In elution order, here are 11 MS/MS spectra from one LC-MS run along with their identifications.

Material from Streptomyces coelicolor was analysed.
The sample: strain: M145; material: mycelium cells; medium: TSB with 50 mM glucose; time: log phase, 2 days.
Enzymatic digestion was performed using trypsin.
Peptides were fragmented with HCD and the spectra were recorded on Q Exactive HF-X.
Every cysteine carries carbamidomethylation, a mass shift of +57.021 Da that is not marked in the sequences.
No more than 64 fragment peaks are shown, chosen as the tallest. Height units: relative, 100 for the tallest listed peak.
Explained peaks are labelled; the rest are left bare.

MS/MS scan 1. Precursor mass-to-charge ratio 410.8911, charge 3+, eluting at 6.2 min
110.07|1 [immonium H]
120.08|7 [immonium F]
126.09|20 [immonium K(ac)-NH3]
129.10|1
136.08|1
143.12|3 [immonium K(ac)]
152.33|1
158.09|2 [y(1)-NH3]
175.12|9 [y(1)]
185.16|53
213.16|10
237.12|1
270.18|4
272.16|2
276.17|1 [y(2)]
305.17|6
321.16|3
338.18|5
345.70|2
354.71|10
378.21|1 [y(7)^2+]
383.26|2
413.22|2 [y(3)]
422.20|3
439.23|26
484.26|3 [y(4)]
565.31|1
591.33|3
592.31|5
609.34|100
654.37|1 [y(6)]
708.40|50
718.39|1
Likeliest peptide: FK[Acetyl]GTTGIAHTR
Assignment confidence: 0.90
Lower-ranked matches: none
Mods: acetylation on K2

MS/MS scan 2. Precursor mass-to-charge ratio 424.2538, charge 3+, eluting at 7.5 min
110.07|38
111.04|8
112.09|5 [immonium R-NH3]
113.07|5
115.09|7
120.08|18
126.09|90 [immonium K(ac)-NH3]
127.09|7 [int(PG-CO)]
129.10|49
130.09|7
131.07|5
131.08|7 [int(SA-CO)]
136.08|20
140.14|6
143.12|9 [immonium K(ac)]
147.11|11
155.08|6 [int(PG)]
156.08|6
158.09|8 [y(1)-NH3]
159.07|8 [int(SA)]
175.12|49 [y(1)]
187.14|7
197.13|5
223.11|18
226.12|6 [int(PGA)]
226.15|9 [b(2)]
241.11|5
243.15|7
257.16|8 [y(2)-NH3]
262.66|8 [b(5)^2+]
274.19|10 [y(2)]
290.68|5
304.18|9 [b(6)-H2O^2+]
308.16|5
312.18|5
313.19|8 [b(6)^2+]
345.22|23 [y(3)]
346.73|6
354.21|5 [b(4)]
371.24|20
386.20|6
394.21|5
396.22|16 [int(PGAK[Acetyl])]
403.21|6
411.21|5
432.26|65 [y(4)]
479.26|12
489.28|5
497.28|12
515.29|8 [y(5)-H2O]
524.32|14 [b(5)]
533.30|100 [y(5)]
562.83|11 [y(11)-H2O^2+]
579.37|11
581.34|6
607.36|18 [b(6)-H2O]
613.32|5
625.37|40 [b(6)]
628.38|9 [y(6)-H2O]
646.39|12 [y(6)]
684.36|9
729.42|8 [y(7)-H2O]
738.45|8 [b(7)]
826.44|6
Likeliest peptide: KPGAK[Acetyl]TLTSAVR
Assignment confidence: 0.99
Lower-ranked matches: none
Mods: acetylation on K5

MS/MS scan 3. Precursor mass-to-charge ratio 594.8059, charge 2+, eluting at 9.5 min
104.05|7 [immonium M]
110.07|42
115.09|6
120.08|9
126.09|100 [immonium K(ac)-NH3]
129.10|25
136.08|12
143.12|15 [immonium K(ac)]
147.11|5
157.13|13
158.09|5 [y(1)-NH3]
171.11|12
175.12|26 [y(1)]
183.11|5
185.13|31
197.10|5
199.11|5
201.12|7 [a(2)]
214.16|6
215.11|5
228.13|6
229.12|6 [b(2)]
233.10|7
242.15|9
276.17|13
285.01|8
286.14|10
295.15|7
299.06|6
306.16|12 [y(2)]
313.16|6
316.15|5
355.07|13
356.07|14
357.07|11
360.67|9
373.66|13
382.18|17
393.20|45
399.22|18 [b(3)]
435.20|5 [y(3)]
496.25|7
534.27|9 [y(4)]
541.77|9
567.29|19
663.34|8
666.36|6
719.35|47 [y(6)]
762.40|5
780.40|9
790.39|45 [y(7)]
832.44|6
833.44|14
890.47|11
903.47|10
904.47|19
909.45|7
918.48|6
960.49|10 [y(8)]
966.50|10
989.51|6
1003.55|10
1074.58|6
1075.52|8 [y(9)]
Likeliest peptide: LDK[Acetyl]AGQVEMR
Assignment confidence: 0.99
Lower-ranked matches: none
Mods: acetylation on K3

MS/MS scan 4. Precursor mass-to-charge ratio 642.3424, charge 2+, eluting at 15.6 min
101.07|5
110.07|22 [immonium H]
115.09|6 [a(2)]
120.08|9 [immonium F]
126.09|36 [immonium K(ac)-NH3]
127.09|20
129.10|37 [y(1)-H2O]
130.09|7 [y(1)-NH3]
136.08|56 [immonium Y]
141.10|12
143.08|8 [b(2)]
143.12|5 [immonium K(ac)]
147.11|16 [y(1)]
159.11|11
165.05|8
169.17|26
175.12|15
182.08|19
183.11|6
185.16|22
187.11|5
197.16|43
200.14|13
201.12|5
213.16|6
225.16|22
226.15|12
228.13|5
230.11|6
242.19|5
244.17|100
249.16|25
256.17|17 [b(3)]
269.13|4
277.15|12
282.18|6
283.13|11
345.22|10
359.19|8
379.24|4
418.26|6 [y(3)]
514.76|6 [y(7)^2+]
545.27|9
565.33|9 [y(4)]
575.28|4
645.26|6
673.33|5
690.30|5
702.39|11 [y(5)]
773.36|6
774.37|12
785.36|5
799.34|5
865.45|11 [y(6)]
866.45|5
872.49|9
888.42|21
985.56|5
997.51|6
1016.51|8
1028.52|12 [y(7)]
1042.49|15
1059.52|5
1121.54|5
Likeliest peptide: AALYYHFK[Acetyl]TK
Assignment confidence: 0.99
Lower-ranked matches: none
Mods: acetylation on K8

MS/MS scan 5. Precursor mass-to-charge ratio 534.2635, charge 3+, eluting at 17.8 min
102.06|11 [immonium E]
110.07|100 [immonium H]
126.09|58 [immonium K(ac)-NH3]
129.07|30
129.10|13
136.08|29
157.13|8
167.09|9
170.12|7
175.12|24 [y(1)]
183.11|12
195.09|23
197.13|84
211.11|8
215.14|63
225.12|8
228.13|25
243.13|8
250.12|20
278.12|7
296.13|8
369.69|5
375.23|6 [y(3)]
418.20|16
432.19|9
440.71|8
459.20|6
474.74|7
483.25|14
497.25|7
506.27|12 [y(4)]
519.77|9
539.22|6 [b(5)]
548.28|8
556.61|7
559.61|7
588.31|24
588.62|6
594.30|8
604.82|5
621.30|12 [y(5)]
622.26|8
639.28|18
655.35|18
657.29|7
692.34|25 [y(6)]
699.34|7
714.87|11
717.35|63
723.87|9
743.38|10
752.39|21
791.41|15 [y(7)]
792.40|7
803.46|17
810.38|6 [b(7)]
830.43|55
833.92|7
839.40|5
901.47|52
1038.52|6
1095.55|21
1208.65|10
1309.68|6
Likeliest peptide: HSENATK[Acetyl]VADMLSR
Assignment confidence: 0.99
Lower-ranked matches: none
Mods: acetylation on K7

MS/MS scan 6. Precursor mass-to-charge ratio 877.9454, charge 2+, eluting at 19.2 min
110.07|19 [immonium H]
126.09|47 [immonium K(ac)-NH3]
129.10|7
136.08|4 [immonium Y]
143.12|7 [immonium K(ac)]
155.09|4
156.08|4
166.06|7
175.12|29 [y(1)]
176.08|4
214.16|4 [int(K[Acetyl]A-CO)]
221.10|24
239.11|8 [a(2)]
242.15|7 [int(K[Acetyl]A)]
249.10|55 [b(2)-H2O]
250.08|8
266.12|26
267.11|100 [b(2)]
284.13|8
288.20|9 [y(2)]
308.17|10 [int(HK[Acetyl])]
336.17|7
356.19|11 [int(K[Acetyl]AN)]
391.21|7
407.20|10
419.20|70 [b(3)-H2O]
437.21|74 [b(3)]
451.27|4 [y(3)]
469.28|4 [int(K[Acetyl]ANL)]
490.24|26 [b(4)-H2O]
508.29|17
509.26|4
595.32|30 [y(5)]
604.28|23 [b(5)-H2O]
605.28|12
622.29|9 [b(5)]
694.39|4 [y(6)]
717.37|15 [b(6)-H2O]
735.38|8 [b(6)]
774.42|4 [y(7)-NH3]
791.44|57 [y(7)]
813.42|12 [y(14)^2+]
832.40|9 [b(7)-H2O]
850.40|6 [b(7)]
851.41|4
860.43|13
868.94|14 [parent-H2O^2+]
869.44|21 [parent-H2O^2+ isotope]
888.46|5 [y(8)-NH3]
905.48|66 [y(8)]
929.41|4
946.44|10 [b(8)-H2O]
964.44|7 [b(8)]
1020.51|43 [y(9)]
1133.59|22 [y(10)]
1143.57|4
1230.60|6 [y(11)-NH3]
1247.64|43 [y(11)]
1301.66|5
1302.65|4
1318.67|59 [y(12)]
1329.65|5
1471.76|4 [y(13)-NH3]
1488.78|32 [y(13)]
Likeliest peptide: EHK[Acetyl]ANLDNPVSGYIR
Assignment confidence: 0.99
Lower-ranked matches: none
Mods: acetylation on K3

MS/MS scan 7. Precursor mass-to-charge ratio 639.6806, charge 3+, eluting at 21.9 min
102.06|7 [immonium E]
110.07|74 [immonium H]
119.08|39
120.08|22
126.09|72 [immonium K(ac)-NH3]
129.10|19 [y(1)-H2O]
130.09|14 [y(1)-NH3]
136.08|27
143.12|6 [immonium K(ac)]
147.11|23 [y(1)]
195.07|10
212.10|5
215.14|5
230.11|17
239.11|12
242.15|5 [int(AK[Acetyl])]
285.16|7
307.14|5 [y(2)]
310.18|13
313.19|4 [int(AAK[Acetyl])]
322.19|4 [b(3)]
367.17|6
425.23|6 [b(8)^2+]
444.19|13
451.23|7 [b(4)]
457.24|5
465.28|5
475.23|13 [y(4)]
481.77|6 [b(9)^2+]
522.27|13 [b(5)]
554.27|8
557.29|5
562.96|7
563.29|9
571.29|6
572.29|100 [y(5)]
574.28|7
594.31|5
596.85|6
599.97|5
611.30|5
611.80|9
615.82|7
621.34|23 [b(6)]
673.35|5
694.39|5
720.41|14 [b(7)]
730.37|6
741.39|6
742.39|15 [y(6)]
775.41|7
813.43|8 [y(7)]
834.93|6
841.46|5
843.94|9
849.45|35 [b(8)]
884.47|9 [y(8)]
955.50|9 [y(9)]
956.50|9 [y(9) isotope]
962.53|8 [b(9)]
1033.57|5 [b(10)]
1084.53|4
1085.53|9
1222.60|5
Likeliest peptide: ALHEAVVEIAAAK[Acetyl]PPACK
Assignment confidence: 0.99
Lower-ranked matches: none
Mods: acetylation on K13

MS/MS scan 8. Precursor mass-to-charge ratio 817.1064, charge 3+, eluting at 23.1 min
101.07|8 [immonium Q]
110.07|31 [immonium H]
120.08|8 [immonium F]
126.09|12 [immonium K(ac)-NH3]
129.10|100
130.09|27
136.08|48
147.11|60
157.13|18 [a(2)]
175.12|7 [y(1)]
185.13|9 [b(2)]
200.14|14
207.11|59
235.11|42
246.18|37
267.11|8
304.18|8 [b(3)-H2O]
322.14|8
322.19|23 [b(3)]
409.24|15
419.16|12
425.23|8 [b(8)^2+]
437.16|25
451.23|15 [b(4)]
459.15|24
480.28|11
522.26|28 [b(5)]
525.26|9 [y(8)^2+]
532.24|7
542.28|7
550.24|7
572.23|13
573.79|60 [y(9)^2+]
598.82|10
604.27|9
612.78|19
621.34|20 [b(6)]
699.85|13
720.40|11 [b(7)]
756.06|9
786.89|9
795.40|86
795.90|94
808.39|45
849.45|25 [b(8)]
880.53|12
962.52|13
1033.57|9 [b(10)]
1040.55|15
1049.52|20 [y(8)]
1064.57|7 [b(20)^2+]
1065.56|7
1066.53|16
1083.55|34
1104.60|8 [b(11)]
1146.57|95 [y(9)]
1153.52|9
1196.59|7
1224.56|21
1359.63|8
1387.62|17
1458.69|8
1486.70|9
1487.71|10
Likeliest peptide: ALHEAVVEIAAAKPPACK[Acetyl]TQFR
Assignment confidence: 0.99
Lower-ranked matches: none
Mods: acetylation on K18

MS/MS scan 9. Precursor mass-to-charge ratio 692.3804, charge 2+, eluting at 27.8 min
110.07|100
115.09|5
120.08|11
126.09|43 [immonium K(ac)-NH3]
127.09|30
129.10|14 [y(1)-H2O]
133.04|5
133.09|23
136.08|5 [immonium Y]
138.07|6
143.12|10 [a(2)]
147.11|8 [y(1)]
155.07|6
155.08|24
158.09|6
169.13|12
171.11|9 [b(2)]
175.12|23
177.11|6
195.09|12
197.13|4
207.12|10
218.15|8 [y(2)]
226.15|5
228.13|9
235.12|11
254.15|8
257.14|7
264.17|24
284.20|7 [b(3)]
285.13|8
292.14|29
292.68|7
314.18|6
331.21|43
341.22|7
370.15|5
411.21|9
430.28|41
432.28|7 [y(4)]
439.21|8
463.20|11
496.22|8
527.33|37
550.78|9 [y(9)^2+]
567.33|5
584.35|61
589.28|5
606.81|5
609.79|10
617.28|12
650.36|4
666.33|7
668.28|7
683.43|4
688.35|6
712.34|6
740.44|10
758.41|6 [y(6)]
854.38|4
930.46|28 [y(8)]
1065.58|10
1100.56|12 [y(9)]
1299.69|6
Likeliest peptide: LGLK[Acetyl]GDYYTLAK
Assignment confidence: 0.90
Lower-ranked matches: none
Mods: acetylation on K4

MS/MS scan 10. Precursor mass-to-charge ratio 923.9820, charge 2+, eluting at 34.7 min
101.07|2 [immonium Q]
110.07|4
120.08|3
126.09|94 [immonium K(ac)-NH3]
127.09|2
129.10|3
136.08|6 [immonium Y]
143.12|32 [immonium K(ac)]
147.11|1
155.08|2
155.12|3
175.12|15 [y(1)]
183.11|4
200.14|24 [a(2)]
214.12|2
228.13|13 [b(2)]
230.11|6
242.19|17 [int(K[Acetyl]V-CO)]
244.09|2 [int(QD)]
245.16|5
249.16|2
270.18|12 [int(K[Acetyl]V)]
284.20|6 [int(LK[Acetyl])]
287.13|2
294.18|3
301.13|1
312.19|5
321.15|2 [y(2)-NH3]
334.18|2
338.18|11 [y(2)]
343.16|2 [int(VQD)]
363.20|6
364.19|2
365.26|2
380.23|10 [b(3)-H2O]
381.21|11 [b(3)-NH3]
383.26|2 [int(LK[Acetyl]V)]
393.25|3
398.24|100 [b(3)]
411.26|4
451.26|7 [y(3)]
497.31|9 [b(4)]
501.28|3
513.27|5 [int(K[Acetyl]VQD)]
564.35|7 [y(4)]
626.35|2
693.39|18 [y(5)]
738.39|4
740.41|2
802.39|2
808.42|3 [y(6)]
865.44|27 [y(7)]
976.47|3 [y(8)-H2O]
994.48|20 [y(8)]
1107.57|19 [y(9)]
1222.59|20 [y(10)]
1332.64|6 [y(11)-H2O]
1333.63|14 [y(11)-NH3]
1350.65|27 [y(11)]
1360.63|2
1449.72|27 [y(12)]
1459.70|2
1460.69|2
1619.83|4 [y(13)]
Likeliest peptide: NLK[Acetyl]VQDLEGDELLYR
Assignment confidence: 0.99
Lower-ranked matches: none
Mods: acetylation on K3

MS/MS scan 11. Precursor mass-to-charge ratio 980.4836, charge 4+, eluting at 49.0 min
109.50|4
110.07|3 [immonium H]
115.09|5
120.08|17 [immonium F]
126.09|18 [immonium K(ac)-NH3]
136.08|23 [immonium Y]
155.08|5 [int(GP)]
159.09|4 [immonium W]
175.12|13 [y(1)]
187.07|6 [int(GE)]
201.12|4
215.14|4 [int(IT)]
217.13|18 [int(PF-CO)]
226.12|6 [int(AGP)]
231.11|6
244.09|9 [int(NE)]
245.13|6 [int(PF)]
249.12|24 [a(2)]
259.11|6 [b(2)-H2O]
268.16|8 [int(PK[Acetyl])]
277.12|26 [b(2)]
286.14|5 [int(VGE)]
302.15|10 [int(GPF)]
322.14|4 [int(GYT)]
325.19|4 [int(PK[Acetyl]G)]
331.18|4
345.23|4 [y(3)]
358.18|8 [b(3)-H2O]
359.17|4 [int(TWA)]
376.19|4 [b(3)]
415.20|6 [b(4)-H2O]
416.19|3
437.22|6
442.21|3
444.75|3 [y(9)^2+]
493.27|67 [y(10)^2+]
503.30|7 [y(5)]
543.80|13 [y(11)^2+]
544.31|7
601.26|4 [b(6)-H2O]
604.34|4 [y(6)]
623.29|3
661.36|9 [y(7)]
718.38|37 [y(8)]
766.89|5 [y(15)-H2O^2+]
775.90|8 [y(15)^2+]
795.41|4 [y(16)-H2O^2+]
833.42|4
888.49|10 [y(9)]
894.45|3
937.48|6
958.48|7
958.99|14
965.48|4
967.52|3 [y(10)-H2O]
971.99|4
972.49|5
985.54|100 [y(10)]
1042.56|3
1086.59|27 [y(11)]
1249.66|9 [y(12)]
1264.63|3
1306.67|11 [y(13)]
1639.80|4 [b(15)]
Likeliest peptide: EFVGEGITWAHLDIAGPAFNEGGPFGYTPK[Acetyl]GGTGTAVR
Assignment confidence: 0.90
Lower-ranked matches: none
Mods: acetylation on K30